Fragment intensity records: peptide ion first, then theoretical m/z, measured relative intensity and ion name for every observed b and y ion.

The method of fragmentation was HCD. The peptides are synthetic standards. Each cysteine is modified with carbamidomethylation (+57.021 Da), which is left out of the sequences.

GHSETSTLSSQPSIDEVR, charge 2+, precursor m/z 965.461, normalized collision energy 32
(175.119,16%) "y1"
(195.088,100%) "b2"
(274.187,23%) "y2"
(282.120,29%) "b3"
(403.230,31%) "y3"
(411.162,18%) "b4"
(512.210,14%) "b5"
(518.257,12%) "y4"
(599.242,8%) "b6"
(631.341,3%) "y5"
(700.290,9%) "b7"
(718.373,5%) "y6"
(813.374,16%) "b8"
(815.426,93%) "y7"
(900.406,7%) "b9"
(936.950,7%) "y17^2"
(943.484,15%) "y8"
(987.438,3%) "b10"
(1030.516,35%) "y9"
(1115.496,12%) "b11"
(1117.548,85%) "y10"
(1230.632,38%) "y11"
(1331.680,31%) "y12"
(1418.712,41%) "y13"
(1519.760,37%) "y14"
(1648.802,24%) "y15"
(1735.834,49%) "y16"

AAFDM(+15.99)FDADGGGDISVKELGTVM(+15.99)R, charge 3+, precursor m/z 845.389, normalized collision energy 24
(143.081,12%) "b2"
(175.119,4%) "y1"
(290.150,9%) "y5^2"
(290.150,9%) "b3"
(322.154,1%) "y2"
(405.177,17%) "b4"
(421.223,1%) "y3"
(475.260,7%) "y8^2"
(522.270,3%) "y4"
(524.795,3%) "y9^2"
(552.212,22%) "b5"
(568.311,10%) "y10^2"
(579.292,17%) "y5"
(624.853,14%) "y11^2"
(682.366,2%) "y12^2"
(692.376,8%) "y6"
(699.281,13%) "b6"
(710.877,4%) "y13^2"
(739.388,9%) "y14^2"
(767.898,47%) "y15^2"
(814.308,9%) "b7"
(821.419,11%) "y7"
(825.412,53%) "y16^2"
(860.930,55%) "y17^2"
(885.345,5%) "b8"
(918.444,100%) "y18^2"
(921.896,4%) "b18^2"
(949.514,7%) "y8"
(978.438,2%) "b19^2"
(991.978,91%) "y19^2"
(1000.372,4%) "b9"
(1048.582,2%) "y9"
(1065.496,36%) "y20^2"
(1123.009,47%) "y21^2"
(1135.614,19%) "y10"
(1196.543,9%) "y22^2"
(1248.698,2%) "y11"
(1286.463,4%) "b13"
(1399.547,2%) "b14"

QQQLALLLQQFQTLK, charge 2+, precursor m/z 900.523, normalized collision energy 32
(147.113,34%) "y1"
(257.124,61%) "b2"
(260.197,44%) "y2"
(361.245,49%) "y3"
(385.183,42%) "b3"
(489.303,33%) "y4"
(636.372,33%) "y5"
(764.430,45%) "y6"
(892.489,74%) "y7"
(1005.573,100%) "y8"
(1118.657,65%) "y9"
(1231.741,62%) "y10"
(1302.778,76%) "y11"
(1415.862,20%) "y12"

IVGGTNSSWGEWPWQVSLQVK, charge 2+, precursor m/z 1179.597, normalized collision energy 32
(147.113,5%) "y1"
(213.160,6%) "b2"
(246.181,11%) "y2"
(374.240,13%) "y3"
(428.250,9%) "b5"
(487.324,12%) "y4"
(542.293,3%) "b6"
(574.356,49%) "y5"
(629.325,4%) "b7"
(673.424,24%) "y6"
(801.483,14%) "y7"
(902.437,3%) "b9"
(987.562,9%) "y8"
(1084.615,100%) "y9"
(1088.501,3%) "b11"
(1270.694,38%) "y10"
(1274.580,4%) "b12"
(1399.737,7%) "y11"
(1456.758,34%) "y12"
(1642.838,13%) "y13"
(1729.870,6%) "y14"
(1816.902,3%) "y15"

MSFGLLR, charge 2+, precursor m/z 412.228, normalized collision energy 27
(175.119,8%) "y1"
(219.080,20%) "b2"
(288.203,5%) "y2"
(303.192,6%) "y5^2"
(346.708,1%) "y6^2"
(366.148,1%) "b3"
(401.287,6%) "y3"
(423.170,1%) "b4"
(458.309,48%) "y4"
(536.254,1%) "b5"
(605.377,80%) "y5"
(692.409,100%) "y6"

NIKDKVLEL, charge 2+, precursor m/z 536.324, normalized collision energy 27
(132.102,13%) "y1"
(228.134,29%) "b2"
(261.145,15%) "y2"
(356.229,3%) "b3"
(374.229,8%) "y3"
(406.255,6%) "b7^2"
(422.761,21%) "y7^2"
(470.777,43%) "b8^2"
(473.297,1%) "y4"
(479.303,19%) "y8^2"
(599.351,7%) "b5"
(601.392,4%) "y5"
(698.420,22%) "b6"
(716.419,27%) "y6"
(811.504,37%) "b7"
(844.514,100%) "y7"
(940.546,8%) "b8"
(957.598,1%) "y8"

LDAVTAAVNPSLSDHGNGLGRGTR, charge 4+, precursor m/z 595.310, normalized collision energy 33
(175.119,6%) "y1"
(229.118,51%) "b2"
(300.155,56%) "b3"
(399.224,4%) "b4"
(476.243,5%) "y14^3"
(508.594,34%) "y15^3"
(512.773,54%) "y10^2"
(546.608,15%) "y16^3"
(570.287,4%) "y11^2"
(571.309,9%) "b6"
(603.310,3%) "y18^3"
(613.803,16%) "y12^2"
(670.345,15%) "y13^2"
(713.861,12%) "y14^2"
(735.373,3%) "b23^3"
(762.387,100%) "y15^2"
(819.409,53%) "y16^2"
(868.943,14%) "y17^2"
(904.462,16%) "y18^2"
(939.980,6%) "y19^2"
(990.504,6%) "y20^2"
(1024.540,4%) "y10"

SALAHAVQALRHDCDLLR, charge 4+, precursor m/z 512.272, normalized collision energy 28
(159.076,22%) "b2"
(175.119,4%) "y1"
(272.160,7%) "b3"
(276.150,1%) "b6^2"
(288.203,3%) "y2"
(338.676,1%) "y5^2"
(343.198,1%) "b4"
(396.189,1%) "y6^2"
(401.287,7%) "y3"
(423.556,1%) "y10^3"
(457.581,1%) "b13^3"
(464.719,1%) "y7^2"
(466.242,2%) "y11^3"
(480.257,2%) "b5"
(499.265,2%) "y12^3"
(510.925,1%) "b14^3"
(516.314,5%) "y4"
(522.944,5%) "y13^3"
(542.769,3%) "y8^2"
(549.267,3%) "b15^3"
(551.294,4%) "b6"
(559.825,1%) "b11^2"
(568.630,62%) "y14^3"
(586.962,3%) "b16^3"
(592.309,45%) "y15^3"
(599.311,7%) "y9^2"
(624.656,6%) "b17^3"
(628.355,2%) "b12^2"
(630.004,100%) "y16^3"
(634.830,19%) "y10^2"
(650.362,5%) "b7"
(653.683,22%) "y17^3"
(676.345,7%) "y5"
(698.859,20%) "y11^2"
(748.394,16%) "y12^2"
(783.912,32%) "y13^2"
(791.372,2%) "y6"
(823.397,2%) "b15^2"
(852.442,4%) "y14^2"
(887.960,2%) "y15^2"

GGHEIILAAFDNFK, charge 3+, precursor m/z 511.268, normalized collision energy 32
(147.113,24%) "y1"
(252.109,9%) "b3"
(294.181,27%) "y2"
(304.164,6%) "b6^2"
(335.663,13%) "y5^2"
(360.706,3%) "b7^2"
(381.152,48%) "b4"
(396.224,2%) "b8^2"
(408.224,46%) "y3"
(494.236,87%) "b5"
(523.251,100%) "y4"
(607.320,98%) "b6"
(670.320,86%) "y5"
(720.404,30%) "b7"
(741.357,61%) "y6"
(791.441,27%) "b8"
(812.394,48%) "y7"
(862.478,6%) "b9"
(925.478,7%) "y8"

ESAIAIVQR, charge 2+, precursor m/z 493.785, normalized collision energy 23
(175.119,4%) "y1"
(217.082,4%) "b2"
(258.169,1%) "y4^2"
(288.119,15%) "b3"
(293.687,1%) "y5^2"
(303.178,8%) "y2"
(350.229,5%) "y6^2"
(385.748,2%) "y7^2"
(401.203,7%) "b4"
(402.246,39%) "y3"
(429.264,1%) "y8^2"
(472.240,5%) "b5"
(515.330,42%) "y4"
(585.324,2%) "b6"
(586.367,100%) "y5"
(684.393,1%) "b7"
(699.451,19%) "y6"
(770.488,14%) "y7"
(857.520,2%) "y8"

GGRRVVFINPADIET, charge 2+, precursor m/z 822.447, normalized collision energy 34
(120.066,1%) "y1"
(249.108,1%) "y2"
(271.151,1%) "b3"
(362.192,1%) "y3"
(386.732,2%) "b7^2"
(427.252,1%) "b4"
(443.275,1%) "b8^2"
(500.296,9%) "b9^2"
(526.321,1%) "b5"
(548.822,5%) "b10^2"
(584.341,5%) "b11^2"
(625.389,1%) "b6"
(641.854,100%) "b12^2"
(645.309,2%) "y6"
(698.396,4%) "b13^2"
(759.352,1%) "y7"
(762.918,10%) "b14^2"
(765.425,1%) "y13^2"
(793.936,1%) "y14^2"
(885.542,1%) "b8"
(999.585,3%) "b9"
(1096.637,1%) "b10"
(1167.675,1%) "b11"
(1282.702,1%) "b12"
(1373.742,1%) "y12"

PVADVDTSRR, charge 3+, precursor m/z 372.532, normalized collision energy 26
(175.119,4%) "y1"
(197.128,8%) "b2"
(260.154,25%) "y4^2"
(268.166,1%) "b3"
(317.667,1%) "y5^2"
(367.201,30%) "y6^2"
(383.193,3%) "b4"
(424.715,8%) "y7^2"
(460.233,100%) "y8^2"
(482.261,1%) "b5"
(509.767,69%) "y9^2"
(519.300,2%) "y4"
(597.288,2%) "b6"
(634.327,1%) "y5"
(848.422,1%) "y7"